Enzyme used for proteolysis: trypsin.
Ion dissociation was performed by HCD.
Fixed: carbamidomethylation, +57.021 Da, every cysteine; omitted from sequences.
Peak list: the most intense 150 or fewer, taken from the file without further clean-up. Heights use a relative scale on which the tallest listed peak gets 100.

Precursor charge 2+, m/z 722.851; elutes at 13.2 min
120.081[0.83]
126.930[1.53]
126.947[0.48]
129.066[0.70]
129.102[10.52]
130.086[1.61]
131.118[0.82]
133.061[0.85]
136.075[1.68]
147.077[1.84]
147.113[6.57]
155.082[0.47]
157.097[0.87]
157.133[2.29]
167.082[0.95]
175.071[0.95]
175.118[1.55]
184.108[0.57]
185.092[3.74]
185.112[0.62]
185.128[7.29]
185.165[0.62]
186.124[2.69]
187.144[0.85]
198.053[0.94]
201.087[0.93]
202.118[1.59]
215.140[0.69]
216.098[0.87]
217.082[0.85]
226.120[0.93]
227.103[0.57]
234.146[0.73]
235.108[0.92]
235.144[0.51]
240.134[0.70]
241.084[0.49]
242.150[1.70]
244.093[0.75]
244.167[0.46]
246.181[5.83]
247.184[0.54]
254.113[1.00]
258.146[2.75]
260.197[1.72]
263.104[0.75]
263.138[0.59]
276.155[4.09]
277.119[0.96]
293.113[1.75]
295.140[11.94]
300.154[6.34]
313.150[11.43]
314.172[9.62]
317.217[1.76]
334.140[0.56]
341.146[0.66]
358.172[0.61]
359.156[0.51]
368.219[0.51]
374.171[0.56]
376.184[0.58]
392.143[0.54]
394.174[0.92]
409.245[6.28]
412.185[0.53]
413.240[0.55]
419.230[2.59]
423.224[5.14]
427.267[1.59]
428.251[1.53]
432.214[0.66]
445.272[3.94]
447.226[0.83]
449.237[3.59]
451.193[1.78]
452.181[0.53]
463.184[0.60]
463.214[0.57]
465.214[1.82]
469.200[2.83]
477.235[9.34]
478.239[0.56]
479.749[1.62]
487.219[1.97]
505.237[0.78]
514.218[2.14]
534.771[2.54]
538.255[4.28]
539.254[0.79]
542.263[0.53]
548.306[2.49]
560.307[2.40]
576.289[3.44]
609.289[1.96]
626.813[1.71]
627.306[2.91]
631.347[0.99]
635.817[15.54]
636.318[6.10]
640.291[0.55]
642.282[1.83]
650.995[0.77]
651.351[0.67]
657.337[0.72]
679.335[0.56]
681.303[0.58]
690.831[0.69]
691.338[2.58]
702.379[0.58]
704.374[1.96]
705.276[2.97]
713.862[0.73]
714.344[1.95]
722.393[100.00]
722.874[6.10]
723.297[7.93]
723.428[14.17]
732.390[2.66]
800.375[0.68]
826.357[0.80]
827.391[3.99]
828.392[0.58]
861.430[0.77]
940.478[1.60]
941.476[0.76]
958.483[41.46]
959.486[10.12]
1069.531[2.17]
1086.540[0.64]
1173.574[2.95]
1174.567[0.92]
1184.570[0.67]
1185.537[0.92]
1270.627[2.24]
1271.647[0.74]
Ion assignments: y2 +KL (260.197), y3 +G (317.217), y4 +Q (445.272), y5 +D (560.307), y6 +A (631.347), y7 +T (732.390), y8 +E (861.430), y9 +P (958.483), y9^2 (479.749), y10 +Q (1086.540), y11 +S (1173.574), y12 +P (1270.627), y12^2 (635.817), y13^2 +S (679.335), b2 +SS (175.071), b4 +PS (359.156), b5 +Q (487.219), y4-18 (427.267), y4-17 (428.251), y9-18 (940.478), y10-17 (1069.531), y10-18^2 (534.771), y12-18^2 (626.813), y12-17^2 (627.306), b3-18 (254.113), b4-18 (341.146), b5-18 (469.200), a2 (147.077), p-17^2 (714.344), int. PSQ-18 (295.140), int. PSQ (313.150), int. PSQPET (640.291), y12^2 M+1 (636.318), y9-18 M+1 (941.476), y9 M+1 (959.486), y11 M+1 (1174.567)
Putative peptide: SSPSQPETADQGKL
Certainty: firm, 99%
Lower-ranked matches: none in contention
PTMs: none
Theoretical neutral mass: 1443.6842 Da
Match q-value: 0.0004
Residues whose order the peaks leave open: K13-L14